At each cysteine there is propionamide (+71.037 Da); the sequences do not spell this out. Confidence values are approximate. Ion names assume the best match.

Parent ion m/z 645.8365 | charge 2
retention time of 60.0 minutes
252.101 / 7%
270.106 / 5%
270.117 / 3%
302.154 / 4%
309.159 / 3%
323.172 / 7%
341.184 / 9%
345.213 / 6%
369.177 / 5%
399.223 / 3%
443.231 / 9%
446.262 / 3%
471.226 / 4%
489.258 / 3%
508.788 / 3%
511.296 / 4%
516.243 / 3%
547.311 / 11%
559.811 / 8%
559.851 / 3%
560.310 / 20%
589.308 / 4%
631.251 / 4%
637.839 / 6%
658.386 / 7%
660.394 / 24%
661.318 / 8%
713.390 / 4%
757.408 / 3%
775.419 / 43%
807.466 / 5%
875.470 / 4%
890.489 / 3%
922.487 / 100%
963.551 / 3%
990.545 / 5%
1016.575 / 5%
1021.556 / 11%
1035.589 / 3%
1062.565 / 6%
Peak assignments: 345.213 y(3), 446.262 y(4), 547.311 y(5), 660.394 y(6), 775.419 y(7), 922.487 y(8), 1021.556 y(9), 559.811 y(10)++, 270.106 b(3), 369.177 b(4), 516.243 b(5), 757.408 y(7)-H2O, 252.101 b(3)-H2O, 341.184 a(4)
Best match: DGPVFDLTTTPK
Certainty: secure
Formula: C58H91N13O20 | Precursor mass error: +6.3 ppm | Bonds covered: 8 of 11 | From protein: Dihydropyrimidinase-related protein 3 (DPYSL3, Q14195) | Protein positions: 500-511 | Organism: Homo sapiens | Specificity: one end was not made by the enzyme | Residues the ladder does not order: D1-G2, T10-K12

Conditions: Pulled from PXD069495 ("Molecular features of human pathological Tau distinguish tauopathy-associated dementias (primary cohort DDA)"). Species of origin: Homo sapiens. Experimental condition: material: cerebral cortex; clinical group: chronic traumatic encephalopathy; extract: sarkosyl-insoluble fraction. The protease used was trypsin. Spectra were acquired on timsTOF Pro.